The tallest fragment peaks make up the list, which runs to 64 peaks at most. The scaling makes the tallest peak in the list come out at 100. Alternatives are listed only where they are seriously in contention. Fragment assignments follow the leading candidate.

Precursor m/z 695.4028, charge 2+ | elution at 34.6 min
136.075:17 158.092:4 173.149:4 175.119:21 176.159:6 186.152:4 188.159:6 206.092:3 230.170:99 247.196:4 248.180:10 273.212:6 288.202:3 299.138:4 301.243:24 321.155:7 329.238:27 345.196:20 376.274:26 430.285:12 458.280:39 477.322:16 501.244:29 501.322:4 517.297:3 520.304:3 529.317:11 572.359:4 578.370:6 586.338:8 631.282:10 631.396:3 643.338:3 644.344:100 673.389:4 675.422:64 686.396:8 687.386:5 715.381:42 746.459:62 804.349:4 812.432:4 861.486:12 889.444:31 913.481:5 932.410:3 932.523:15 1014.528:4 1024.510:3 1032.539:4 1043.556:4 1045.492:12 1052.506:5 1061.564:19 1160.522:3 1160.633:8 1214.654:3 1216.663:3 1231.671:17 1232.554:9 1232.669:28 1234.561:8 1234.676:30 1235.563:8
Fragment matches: 376.274 -> y1 +K(tmt) | 477.322 -> y2 +T | 578.370 -> y3 +T | 675.422 -> y4 +P | 746.459 -> y5 +A | 861.486 -> y6 +D | 932.523 -> y7 +A | 1061.564 -> y8 +E | 329.238 -> b1 +(tmt)-V | 458.280 -> b2 +E | 529.317 -> b3 +A | 644.344 -> b4 +D | 715.381 -> b5 +A | 812.432 -> b6 +P | 913.481 -> b7 +T | 1014.528 -> b8 +T | 1043.556 -> y8-18 | 301.243 -> a1 | 430.285 -> a2 | 501.322 -> a3 | 687.386 -> a5 | 686.396 -> precursor-18^2 | 230.170 -> tag ion
Ranked matches:
1. (tmt)-VEADAPTTK(tmt)	99%
Chemical formula: C55[13C]8H106N12[15N]2O20
Theoretical neutral mass: 1388.7917 Da
Error: -0.5 ppm
Matched intensity: 62%
Measured neutral mass: 1388.791 Da
Residues the ladder does not order: none

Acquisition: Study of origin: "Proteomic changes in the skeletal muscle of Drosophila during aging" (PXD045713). Organism of origin: Drosophila melanogaster. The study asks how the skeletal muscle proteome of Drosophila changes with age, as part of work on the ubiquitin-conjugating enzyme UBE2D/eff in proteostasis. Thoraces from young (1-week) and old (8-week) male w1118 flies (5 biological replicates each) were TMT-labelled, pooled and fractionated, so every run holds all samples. Experimental condition: run type: fraction series; strain: w1118; material: thorax (skeletal muscle), male; mixed conditions: age 1 week and 8 weeks; fraction: 5. The digesting enzyme was trypsin. Instrument = Orbitrap Fusion; fragmentation = HCD.